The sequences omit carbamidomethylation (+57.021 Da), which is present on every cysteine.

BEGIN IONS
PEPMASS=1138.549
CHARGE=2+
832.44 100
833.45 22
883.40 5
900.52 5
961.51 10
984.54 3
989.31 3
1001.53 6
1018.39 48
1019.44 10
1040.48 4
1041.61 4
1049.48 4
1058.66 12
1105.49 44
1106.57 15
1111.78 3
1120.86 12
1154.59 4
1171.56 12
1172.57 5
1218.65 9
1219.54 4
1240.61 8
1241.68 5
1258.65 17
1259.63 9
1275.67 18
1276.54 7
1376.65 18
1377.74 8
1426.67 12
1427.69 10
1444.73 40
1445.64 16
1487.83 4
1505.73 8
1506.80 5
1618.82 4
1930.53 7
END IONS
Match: DIALNMLETGLSGEPCEVTAR [near certain, 99%]
Chemical formula: C94H158N26O35S2
Calculated monoisotopic mass: 2275.0824 Da
Matched intensity: 91%
Cleavages seen: 9 of 20
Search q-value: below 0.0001
Ions assigned: 832.44 is y7, 833.45 is y7 iso1, 883.40 is b8-NH3, 900.52 is b8, 961.51 is y8, 984.54 is b9-NH3, 1001.53 is b9, 1018.39 is y9, 1019.44 is y9 iso1, 1040.48 is b10-H2O, 1058.66 is b10, 1105.49 is y10, 1106.57 is y10 iso1, 1154.59 is b11-NH3, 1171.56 is b11, 1172.57 is b11 iso1, 1218.65 is y11, 1219.54 is y11 iso1, 1240.61 is b12-H2O, 1258.65 is b12, 1259.63 is b12 iso1, 1275.67 is y12, 1276.54 is y12 iso1, 1376.65 is y13, 1377.74 is y13 iso1, 1426.67 is b14-H2O, 1444.73 is b14, 1445.64 is b14 iso1, 1487.83 is y14-H2O, 1505.73 is y14, 1506.80 is y14 iso1, 1618.82 is y15

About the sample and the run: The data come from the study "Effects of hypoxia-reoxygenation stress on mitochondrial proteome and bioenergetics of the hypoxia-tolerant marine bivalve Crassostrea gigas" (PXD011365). Source organism: Magallana gigas. The sample: material: gill mitochondria; extract: phosphoprotein-enriched mitochondrial proteins. Protein cleavage by trypsin. Fragment m/z values are accurate only to about 0.5.